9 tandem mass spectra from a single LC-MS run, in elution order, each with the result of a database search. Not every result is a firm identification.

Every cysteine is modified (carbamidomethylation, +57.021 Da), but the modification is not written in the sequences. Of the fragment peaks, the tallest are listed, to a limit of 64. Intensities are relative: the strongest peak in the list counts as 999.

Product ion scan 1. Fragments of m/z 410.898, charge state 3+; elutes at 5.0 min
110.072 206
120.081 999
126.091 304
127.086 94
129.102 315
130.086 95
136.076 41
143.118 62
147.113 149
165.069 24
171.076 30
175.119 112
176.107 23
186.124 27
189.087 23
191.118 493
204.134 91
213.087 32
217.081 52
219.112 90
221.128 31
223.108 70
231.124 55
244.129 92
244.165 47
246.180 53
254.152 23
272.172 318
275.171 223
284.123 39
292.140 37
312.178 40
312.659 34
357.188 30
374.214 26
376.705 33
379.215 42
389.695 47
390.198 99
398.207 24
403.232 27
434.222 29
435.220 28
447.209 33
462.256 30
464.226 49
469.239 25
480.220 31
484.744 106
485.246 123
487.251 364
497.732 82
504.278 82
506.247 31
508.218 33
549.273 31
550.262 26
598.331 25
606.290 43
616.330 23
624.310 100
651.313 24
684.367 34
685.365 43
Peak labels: K(ac)-NH3 immonium (126.091), y1-H2O (129.102), y1-NH3 (130.086), K(ac) immonium (143.118), y1 (147.113), y2 (246.180), b3 (357.188), y4 (462.256), b4 (485.246), b5 (598.331)
Candidate: RAEQLK[Acetyl]TDVK via the M+1 peak (likely)

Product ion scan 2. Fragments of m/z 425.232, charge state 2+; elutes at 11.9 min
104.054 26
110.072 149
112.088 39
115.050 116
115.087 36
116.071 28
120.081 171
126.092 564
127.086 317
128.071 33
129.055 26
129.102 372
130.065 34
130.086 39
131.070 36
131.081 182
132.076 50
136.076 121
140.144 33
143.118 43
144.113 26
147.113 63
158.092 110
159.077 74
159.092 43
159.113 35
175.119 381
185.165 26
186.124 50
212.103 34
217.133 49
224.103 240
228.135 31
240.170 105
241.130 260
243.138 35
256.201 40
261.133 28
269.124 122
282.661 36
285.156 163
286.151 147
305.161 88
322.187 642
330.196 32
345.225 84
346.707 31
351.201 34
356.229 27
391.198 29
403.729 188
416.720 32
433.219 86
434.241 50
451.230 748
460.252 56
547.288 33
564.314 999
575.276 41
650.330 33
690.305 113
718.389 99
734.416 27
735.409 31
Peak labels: R-NH3 immonium (112.088), b2 (115.050), F immonium (120.081), K(ac)-NH3 immonium (126.092), K(ac) immonium (143.118), y1-NH3 (158.092), y1 (175.119), GK[Acetyl] internal (228.135), y4(2+) (282.661), b3 (285.156), y2-NH3 (305.161), y2 (322.187), y3-H2O (433.219), y3 (451.230), y4-NH3 (547.288), y4 (564.314), y5 (734.416)
Candidate: GGK[Acetyl]IEFR via the M+1 peak (probable)

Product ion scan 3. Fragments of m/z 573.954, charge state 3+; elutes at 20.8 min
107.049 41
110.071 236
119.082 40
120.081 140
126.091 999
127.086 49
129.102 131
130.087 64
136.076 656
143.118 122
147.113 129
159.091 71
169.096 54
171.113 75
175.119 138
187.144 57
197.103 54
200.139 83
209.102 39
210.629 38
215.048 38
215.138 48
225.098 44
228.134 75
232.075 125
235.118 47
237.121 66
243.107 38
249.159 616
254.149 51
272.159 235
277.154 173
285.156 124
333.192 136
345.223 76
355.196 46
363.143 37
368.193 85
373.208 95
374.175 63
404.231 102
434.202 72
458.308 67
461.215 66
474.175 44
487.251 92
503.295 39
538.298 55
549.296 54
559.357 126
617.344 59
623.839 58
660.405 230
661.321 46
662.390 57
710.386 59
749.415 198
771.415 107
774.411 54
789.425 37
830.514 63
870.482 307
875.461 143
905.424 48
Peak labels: F immonium (120.081), K(ac)-NH3 immonium (126.091), K(ac) immonium (143.118), y1 (175.119), b2 (232.075), y3 (345.223), y4 (458.308), b4 (474.175), y5 (559.357), y11(2+) (623.839), y6 (660.405), y7 (830.514)
Candidate: ACNQPN[Deamidated]GFK[Acetyl]TTIAVR (probable)

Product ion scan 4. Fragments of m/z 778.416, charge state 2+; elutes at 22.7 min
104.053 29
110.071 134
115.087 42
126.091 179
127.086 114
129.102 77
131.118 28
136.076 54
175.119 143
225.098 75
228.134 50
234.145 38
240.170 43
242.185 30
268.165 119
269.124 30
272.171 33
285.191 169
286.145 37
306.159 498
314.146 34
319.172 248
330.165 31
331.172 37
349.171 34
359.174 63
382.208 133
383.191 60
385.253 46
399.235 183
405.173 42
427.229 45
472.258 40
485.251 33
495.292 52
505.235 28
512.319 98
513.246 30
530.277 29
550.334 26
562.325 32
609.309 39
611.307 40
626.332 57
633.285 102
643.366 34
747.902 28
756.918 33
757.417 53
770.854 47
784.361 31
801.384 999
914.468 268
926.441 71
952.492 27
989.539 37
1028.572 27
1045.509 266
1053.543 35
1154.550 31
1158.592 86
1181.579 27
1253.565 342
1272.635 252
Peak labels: nothing assigned
Candidate: unknown

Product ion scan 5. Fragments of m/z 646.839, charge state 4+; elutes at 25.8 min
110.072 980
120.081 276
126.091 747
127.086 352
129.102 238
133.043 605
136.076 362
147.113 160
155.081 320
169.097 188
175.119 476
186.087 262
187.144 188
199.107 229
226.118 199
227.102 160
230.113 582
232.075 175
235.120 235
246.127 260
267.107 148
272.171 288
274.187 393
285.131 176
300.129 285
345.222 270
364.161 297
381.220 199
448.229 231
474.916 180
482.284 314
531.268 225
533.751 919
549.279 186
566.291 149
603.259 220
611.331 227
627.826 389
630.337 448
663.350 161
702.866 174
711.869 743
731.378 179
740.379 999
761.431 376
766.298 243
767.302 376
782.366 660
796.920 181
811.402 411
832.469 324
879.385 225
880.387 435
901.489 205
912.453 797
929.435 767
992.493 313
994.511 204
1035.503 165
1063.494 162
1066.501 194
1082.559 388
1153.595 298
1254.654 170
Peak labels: H immonium (110.072), K(ac)-NH3 immonium (126.091), GP-CO internal (127.086), C(cam) immonium (133.043), GP internal (155.081), PA internal (169.097), y1 (175.119), GPA internal (226.118), AC internal (232.075), b2 (235.120), EH internal (267.107), y3 (345.222), b7(2+) (381.220), b4 (448.229), y13(3+) (474.916), y4 (482.284), b5-H2O (531.268), b5 (549.279), y5 (611.331), y11(2+) (627.826), b12(2+) (630.337), y12(2+) (663.350), y13-H2O(2+) (702.866), y13(2+) (711.869), y14-H2O(2+) (731.378), y6 (740.379), b7 (761.431), y15(2+) (796.920), y7 (811.402), b8 (832.469), y8 (912.453), b9 (992.493), y9 (1082.559), y10 (1153.595), y11 (1254.654)
Candidate: PHNVTVIACIGPATAK[Acetyl]TAEEHGLR (confident)

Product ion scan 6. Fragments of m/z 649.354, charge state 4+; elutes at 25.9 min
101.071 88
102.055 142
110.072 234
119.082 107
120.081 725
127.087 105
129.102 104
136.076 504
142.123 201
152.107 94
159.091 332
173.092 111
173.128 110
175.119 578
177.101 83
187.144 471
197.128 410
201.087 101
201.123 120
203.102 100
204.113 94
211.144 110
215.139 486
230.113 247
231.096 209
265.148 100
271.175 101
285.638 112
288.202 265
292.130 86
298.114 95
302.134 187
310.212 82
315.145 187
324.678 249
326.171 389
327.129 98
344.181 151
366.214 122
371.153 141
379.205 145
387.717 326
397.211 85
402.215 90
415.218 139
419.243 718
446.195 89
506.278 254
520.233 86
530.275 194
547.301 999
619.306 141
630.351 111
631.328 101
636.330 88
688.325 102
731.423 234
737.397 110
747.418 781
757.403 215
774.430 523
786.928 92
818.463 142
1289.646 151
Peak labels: Q immonium (101.071), H immonium (110.072), F immonium (120.081), W immonium (159.091), y1 (175.119), y2-NH3 (271.175), y2 (288.202), b2-NH3 (298.114), PLV internal (310.212), b2 (315.145), y6-NH3(2+) (379.205), y6(2+) (387.717), y3-NH3 (402.215), y3 (419.243), y4 (506.278), b12(2+) (737.397), y6-NH3 (757.403), y6 (774.430), b13(2+) (786.928)
Candidate: WQVHNPHHKPLVVFTPK[Carbamyl]SMLR (possible)

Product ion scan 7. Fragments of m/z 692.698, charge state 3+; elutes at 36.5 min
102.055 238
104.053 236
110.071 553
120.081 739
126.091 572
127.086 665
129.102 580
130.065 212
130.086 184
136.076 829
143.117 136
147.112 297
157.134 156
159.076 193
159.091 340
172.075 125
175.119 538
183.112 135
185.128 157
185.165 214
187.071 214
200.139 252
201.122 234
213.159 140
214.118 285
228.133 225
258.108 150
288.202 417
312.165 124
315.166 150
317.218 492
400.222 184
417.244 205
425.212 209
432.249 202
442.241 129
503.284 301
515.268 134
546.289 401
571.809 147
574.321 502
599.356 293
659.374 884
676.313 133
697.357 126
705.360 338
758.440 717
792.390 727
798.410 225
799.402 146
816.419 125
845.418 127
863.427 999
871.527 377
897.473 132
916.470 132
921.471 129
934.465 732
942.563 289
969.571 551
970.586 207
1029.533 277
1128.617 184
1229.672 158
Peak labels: M immonium (104.053), y1-H2O (129.102), y1-NH3 (130.086), y1 (147.112), b3 (214.118), AAD internal (258.108), TVN internal (315.166), y3 (317.218), b5-NH3 (425.212), y4 (432.249), b5 (442.241), y5 (503.284), b11(2+) (515.268), b12(2+) (571.809), y6 (574.321), b8-H2O (697.357), y7 (705.360), y8 (792.390), b9-H2O (798.410), b9 (816.419), y9-H2O (845.418), y9 (863.427), b10-H2O (897.473), y10 (934.465), b11 (1029.533)
Candidate: GGVGK[Carbamyl]SSVTVNLAASMAADGLK (probable)

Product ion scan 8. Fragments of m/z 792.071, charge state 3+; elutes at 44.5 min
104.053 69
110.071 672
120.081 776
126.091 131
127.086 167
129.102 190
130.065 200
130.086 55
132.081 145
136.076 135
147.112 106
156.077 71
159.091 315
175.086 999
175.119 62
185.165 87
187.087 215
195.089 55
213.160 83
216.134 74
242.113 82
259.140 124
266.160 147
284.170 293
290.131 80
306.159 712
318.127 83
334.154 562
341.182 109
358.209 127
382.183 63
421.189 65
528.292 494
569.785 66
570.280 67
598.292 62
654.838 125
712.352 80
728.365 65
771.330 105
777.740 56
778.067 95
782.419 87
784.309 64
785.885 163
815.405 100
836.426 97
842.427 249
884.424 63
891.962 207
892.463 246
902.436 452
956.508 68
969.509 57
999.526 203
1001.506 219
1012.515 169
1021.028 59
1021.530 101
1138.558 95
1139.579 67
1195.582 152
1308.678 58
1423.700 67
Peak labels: H immonium (110.071), F immonium (120.081), K(ac)-NH3 immonium (126.091), y1-H2O (129.102), y1-NH3 (130.086), y1 (147.112), W immonium (159.091), VL-CO internal (185.165), GH internal (195.089), VL internal (213.160), y2-H2O (266.160), y2 (284.170), a2 (306.159), b2 (334.154), b3 (421.189), y4 (528.292), y10(2+) (569.785), y11(2+) (598.292), y12(2+) (654.838), y13(2+) (712.352), y6 (728.365), y14(2+) (785.885), y7 (815.405), y15(2+) (842.427), y8-H2O (884.424), y16(2+) (891.962), y16(2+)+i (892.463), y8 (902.436), y9 (1001.506), y10 (1138.558), y11 (1195.582), y12 (1308.678), y13 (1423.700)
Candidate: FWSK[Acetyl]VLFDLGHVSSAEPFHK via the M+1 peak (confident)

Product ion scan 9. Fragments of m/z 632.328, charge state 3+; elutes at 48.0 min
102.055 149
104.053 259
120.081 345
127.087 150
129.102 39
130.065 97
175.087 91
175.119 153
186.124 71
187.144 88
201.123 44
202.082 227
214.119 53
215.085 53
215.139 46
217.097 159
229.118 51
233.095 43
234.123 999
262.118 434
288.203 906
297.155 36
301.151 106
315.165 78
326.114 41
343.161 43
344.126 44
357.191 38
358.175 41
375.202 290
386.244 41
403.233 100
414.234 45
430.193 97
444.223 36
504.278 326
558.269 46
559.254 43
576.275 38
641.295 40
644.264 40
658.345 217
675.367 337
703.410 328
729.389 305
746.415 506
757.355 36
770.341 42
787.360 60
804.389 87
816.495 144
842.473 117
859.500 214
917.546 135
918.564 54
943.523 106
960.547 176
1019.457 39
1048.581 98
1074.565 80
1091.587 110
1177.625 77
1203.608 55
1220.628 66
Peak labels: E immonium (102.055), M immonium (104.053), F immonium (120.081), y1 (175.119), NV-CO internal (186.124), TL-CO internal (187.144), IS internal (201.123), SN internal (202.082), NV internal (214.119), MT-H2O internal (215.085), TL internal (215.139), VE internal (229.118), MT internal (233.095), a2 (234.123), b2 (262.118), y2 (288.203), ISN-H2O internal (297.155), SNV internal (301.151), ISN internal (315.165), NVE internal (343.161), b3-H2O (357.191), b3-NH3 (358.175), b3 (375.202), y3 (403.233), ISNV internal (414.234), SNVE internal (430.193), b4-H2O (444.223), y4 (504.278), b5-H2O (558.269), b5-NH3 (559.254), b5 (576.275), y5-NH3 (658.345), y6-NH3 (729.389), y6 (746.415), b7-NH3 (787.360), b7 (804.389), y7-NH3 (842.473), y7 (859.500), y8-NH3 (943.523), y8 (960.547), b9-NH3 (1019.457), y9-NH3 (1074.565), y9 (1091.587), y10-NH3 (1203.608), y10 (1220.628)
Candidate: NFISNVEMTLAK[Carbamyl]TDLR (probable)

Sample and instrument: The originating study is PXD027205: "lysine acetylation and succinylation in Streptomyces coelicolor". The sample originates from Streptomyces coelicolor. Enzyme: trypsin. Run on Q Exactive HF-X, fragmented with HCD.